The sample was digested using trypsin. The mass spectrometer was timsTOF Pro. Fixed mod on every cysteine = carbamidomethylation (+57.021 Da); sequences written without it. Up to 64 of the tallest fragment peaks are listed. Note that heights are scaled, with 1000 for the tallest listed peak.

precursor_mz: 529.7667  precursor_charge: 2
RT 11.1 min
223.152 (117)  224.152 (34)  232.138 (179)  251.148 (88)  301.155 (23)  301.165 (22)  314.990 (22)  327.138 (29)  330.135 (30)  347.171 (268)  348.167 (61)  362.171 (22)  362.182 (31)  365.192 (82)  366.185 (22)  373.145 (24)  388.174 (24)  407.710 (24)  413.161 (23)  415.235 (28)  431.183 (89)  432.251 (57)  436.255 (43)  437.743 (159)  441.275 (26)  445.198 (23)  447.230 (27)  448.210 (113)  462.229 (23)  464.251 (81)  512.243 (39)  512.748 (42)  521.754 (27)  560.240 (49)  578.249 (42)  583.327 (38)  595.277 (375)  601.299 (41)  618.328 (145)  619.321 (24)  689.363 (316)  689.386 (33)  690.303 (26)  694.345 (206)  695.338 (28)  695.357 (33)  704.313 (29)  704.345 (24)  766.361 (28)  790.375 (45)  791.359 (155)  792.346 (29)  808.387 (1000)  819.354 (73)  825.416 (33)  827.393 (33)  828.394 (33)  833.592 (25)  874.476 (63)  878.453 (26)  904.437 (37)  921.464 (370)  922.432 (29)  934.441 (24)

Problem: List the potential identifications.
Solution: HINVFTN(+0.98)GR
Reliability: 0.98
Other contenders: -

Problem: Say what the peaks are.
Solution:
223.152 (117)[a(2)]  224.152 (34)[?]  232.138 (179)[y(2)]  251.148 (88)[b(2)]  301.155 (23)[?]  301.165 (22)[?]  314.990 (22)[?]  327.138 (29)[?]  330.135 (30)[y(3)-NH3]  347.171 (268)[?]  348.167 (61)[b(3)-NH3]  362.171 (22)[?]  362.182 (31)[?]  365.192 (82)[b(3)]  366.185 (22)[?]  373.145 (24)[?]  388.174 (24)[?]  407.710 (24)[?]  413.161 (23)[?]  415.235 (28)[?]  431.183 (89)[y(4)-NH3]  432.251 (57)[?]  436.255 (43)[?]  437.743 (159)[?]  441.275 (26)[?]  445.198 (23)[?]  447.230 (27)[b(4)-NH3]  448.210 (113)[y(4)]  462.229 (23)[internal-NVFT]  464.251 (81)[?]  512.243 (39)[?]  512.748 (42)[?]  521.754 (27)[?]  560.240 (49)[?]  578.249 (42)[y(5)-NH3]  583.327 (38)[?]  595.277 (375)[y(5)]  601.299 (41)[?]  618.328 (145)[?]  619.321 (24)[?]  689.363 (316)[?]  689.386 (33)[?]  690.303 (26)[?]  694.345 (206)[y(6)]  695.338 (28)[b(6)-NH3]  695.357 (33)[?]  704.313 (29)[?]  704.345 (24)[?]  766.361 (28)[?]  790.375 (45)[y(7)-H2O]  791.359 (155)[y(7)-NH3]  792.346 (29)[?]  808.387 (1000)[y(7)]  819.354 (73)[?]  825.416 (33)[?]  827.393 (33)[b(7)]  828.394 (33)[b(7) M+1]  833.592 (25)[?]  874.476 (63)[?]  878.453 (26)[?]  904.437 (37)[y(8)-NH3]  921.464 (370)[y(8)]  922.432 (29)[?]  934.441 (24)[?]

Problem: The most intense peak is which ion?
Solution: The signal at m/z 808.387 is annotated y(7): the last 7 residues (NVFTNGR), charge 1+.

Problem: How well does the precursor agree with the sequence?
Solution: theoretical_mz=529.7725; error=-11.0 ppm.

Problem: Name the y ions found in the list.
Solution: y2, y4, y5, y6, y7 and y8.

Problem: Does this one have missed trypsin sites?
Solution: No missed cleavages.